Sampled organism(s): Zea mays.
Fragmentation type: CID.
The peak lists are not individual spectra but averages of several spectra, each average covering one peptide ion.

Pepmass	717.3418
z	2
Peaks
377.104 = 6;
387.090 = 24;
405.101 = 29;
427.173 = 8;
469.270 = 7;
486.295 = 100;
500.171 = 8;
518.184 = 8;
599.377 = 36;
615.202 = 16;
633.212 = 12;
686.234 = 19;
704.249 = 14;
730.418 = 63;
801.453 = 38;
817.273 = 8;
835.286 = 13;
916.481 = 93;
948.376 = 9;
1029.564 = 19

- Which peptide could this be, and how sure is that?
  EDC(cam)LN(deam)AMIPTIR (confident, 99%)

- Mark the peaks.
  486.295: y4, 916.481: y8, 730.418: y6, 801.453: y7, 599.377: y5, 405.101: b3, 387.090: b3-H2O, 686.234: b6-H2O, 1029.564: y9, 615.202: b5-H2O, 704.249: b6, 835.286: b7, 633.212: b5, 948.376: b8, 817.273: b7-H2O, 500.171: b4-H2O, 518.184: b4, 469.270: y4-NH3, 377.104: a3

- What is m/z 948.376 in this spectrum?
  What appears at m/z 948.376 is b8, namely the first 8 residues (EDCLNAMI), charge 1+.